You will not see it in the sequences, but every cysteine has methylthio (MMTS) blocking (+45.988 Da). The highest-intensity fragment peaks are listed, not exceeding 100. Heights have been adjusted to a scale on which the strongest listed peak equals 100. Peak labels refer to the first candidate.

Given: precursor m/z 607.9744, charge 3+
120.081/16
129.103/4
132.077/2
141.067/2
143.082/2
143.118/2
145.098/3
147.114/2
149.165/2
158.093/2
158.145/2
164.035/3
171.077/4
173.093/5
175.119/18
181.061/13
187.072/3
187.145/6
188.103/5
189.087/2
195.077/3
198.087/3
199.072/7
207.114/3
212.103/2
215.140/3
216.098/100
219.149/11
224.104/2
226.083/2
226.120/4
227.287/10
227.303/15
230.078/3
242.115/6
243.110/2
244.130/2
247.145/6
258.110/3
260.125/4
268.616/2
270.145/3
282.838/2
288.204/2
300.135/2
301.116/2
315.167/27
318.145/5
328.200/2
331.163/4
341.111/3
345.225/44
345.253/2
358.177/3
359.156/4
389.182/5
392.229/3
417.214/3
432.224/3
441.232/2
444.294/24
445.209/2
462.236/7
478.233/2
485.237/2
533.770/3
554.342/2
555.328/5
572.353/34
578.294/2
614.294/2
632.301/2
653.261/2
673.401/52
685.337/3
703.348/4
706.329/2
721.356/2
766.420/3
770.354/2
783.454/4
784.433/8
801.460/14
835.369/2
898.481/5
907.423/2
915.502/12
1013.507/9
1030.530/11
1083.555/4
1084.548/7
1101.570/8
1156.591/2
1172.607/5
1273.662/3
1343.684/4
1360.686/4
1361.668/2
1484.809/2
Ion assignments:
* 216.10 = b2
* 673.40 = y6
* 345.23 = y3
* 572.35 = y5
* 315.17 = b3
* 444.29 = y4
* 175.12 = y1
* 120.08 = immonium F
* 801.46 = y7
* 915.50 = y8
* 219.15 = VF-CO internal
* 1030.53 = y9
* 1013.51 = y9-NH3
* 784.43 = y7-NH3
* 1101.57 = y10
* 462.24 = b4
* 199.07 = b2-NH3
* 1084.55 = y10-NH3
* 242.12 = STA-H2O internal
* 247.15 = VF internal
* 898.48 = y8-NH3
* 188.10 = a2
* 1172.61 = y11
* 173.09 = TA internal
* 555.33 = y5-NH3
* 260.13 = STA internal
* 359.16 = TAAD internal
* 703.35 = b7-H2O
* 171.08 = ST-H2O internal
* 783.45 = y7-H2O
* 1083.56 = y10-H2O
* 226.12 = TAA-H2O internal
* 1360.69 = y13
* 331.16 = STAA internal
* 392.23 = y7-H2O^2+
* 145.10 = TA-CO internal
* 1273.66 = y12
* 230.08 = DN internal
* 258.11 = AAD internal
* 187.07 = AD internal
* 198.09 = b2-H2O
* 328.20 = y3-NH3
* 158.09 = y1-NH3
* 189.09 = ST internal
* 301.12 = ADN internal
* 578.29 = y11-NH3^2+
* 288.20 = y2
* 907.42 = b9
* 721.36 = b7
* 632.30 = b6-H2O
* 445.21 = b4-NH3
* 143.08 = AA internal
* 243.11 = NQ internal
* 244.13 = TAA internal
Sequence: SQVFSTAADNQTQVGIR
Reliability: 0.99
Modified residues: none | Elemental formula: C76H124N24O28 | Monoisotopic mass: 1820.9017 Da | Explained intensity: 78% | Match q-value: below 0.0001 | Precursor neutral mass: 1820.901 Da

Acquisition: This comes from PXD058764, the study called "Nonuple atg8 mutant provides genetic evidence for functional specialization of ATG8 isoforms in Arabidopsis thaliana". This sample is of Arabidopsis thaliana origin. Experimental condition: strain: Col-0; material: seedlings, 7-day-old; extract: streptavidin pull-down of biotinylated proteins, on-bead trypsin digest. Digestion enzyme: trypsin. Recorded with HCD fragmentation (instrument: Orbitrap Exploris 480).